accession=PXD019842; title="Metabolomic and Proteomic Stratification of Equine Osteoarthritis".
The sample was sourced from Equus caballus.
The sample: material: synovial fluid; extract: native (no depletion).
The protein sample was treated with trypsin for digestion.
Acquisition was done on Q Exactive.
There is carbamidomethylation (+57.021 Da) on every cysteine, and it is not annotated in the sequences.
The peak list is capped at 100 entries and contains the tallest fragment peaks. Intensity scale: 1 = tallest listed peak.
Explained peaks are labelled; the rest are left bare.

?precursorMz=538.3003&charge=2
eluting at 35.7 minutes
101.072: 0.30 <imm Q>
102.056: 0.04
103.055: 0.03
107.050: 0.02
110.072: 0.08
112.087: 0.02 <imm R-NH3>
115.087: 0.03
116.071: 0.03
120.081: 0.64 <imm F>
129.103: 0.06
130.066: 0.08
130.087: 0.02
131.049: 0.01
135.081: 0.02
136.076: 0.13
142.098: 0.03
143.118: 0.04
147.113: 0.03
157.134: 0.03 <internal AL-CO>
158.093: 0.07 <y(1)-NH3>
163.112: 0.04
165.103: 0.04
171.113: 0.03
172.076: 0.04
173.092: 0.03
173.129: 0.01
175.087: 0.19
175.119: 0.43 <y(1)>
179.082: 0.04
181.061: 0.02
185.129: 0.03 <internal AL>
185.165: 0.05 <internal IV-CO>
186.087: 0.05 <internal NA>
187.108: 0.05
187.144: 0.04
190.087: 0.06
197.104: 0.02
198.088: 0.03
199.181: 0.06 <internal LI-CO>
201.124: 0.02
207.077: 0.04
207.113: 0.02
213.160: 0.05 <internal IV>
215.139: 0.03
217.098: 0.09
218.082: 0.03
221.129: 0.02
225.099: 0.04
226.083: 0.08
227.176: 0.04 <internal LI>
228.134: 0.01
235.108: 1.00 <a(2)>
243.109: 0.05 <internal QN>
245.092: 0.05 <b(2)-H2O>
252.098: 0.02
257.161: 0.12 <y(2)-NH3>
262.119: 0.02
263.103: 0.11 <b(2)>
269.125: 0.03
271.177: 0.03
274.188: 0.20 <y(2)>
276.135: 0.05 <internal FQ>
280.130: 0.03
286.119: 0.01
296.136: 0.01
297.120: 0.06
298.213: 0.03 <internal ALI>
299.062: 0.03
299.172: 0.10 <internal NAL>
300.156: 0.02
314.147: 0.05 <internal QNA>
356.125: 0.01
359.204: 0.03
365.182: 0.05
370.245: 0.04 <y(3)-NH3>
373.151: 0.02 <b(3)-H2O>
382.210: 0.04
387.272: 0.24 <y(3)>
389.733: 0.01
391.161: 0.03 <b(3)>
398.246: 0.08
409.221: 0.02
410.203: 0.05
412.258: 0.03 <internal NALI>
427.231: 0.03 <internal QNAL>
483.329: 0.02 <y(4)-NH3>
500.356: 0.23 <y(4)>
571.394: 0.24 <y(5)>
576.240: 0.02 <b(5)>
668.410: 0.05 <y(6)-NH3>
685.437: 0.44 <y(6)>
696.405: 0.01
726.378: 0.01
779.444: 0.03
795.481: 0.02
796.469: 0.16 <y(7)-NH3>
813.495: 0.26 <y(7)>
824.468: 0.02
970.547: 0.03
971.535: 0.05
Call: DFQNALIVR
Assignment confidence: 0.99
Competing matches: n/a
Chemical formula: C48H78N14O14; Monoisotopic mass: 1074.5822 Da; Mass error: +3.6 ppm; Matched intensity: 69%; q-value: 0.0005; Species: Equus caballus; Cleavage: one end was not made by the enzyme; Residues whose order the peaks leave open: D1-F2